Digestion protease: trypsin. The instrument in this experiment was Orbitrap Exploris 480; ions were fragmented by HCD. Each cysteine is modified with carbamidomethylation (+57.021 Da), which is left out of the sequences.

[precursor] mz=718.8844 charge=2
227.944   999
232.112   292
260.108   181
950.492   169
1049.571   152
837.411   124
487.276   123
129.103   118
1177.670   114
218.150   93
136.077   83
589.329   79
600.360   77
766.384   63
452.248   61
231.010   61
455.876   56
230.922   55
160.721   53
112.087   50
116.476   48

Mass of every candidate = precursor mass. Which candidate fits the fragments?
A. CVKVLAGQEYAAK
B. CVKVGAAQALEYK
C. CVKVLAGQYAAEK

A - CVKVLAGQEYAAK.

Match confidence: high, 99%
Ions assigned:
218.150	y2
452.248	y4
766.384	y7
837.411	y8
950.492	y9
1049.571	y10
1177.670	y11
589.329	y11++
260.108	b2
487.276	b4
600.360	b5
129.103	y1-H2O
232.112	a2
136.077	immonium Y